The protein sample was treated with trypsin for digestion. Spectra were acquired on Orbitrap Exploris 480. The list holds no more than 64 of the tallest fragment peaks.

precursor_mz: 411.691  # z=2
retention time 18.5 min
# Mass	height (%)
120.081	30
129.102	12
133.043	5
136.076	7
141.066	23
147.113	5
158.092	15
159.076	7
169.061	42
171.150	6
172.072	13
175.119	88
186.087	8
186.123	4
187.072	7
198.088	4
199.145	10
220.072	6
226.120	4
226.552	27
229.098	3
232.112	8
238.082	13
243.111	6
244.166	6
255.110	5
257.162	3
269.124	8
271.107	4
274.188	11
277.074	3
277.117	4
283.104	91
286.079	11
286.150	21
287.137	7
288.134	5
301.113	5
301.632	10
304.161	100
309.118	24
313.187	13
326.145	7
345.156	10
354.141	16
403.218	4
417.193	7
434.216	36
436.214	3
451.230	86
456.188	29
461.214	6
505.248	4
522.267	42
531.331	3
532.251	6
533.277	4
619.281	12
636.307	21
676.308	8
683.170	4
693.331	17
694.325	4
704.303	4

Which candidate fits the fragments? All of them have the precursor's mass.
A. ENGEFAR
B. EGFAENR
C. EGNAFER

C (EGNAFER).

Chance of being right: 99%
Assignments:
304.16: y2
283.10: b3-H2O
175.12: y1
451.23: y3
169.06: b2-H2O
522.27: y4
120.08: imm(F)
286.15: y2-H2O
636.31: y5
693.33: y6
354.14: b4-H2O
158.09: y1-NH3
172.07: internal GN
619.28: y5-NH3
186.09: internal NA
676.31: y6-NH3
159.08: a2
187.07: b2
287.14: y2-NH3
301.11: b3
277.12: internal FE